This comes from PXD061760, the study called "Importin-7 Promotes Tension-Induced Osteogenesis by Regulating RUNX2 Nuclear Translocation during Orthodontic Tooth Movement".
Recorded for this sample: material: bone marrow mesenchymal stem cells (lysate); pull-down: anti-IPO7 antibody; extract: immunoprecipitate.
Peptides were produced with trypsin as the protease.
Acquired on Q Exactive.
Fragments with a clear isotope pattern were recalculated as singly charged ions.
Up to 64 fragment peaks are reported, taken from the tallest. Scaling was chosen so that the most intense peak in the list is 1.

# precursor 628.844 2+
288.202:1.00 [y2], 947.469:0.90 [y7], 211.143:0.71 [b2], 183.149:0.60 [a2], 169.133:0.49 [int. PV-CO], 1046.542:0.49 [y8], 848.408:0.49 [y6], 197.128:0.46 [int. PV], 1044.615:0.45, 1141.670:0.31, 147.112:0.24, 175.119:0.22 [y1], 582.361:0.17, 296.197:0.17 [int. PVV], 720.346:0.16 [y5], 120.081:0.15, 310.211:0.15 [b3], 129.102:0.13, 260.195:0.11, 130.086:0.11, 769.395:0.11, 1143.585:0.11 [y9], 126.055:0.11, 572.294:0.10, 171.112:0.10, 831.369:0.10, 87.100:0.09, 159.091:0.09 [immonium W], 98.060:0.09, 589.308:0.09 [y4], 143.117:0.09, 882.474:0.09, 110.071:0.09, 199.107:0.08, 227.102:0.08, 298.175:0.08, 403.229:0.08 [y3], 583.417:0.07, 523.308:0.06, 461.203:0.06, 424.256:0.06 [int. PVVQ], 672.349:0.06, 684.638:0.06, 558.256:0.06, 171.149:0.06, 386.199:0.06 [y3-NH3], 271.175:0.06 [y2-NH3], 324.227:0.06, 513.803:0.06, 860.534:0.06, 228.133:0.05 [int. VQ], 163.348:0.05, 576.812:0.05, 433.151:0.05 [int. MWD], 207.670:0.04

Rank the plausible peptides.
LPVVQMWDLR
Confidence in the match: high
Other contenders: none

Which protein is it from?
Protein transport protein Sec31A (Sec31a, Q9Z2Q1), residues 238 to 247.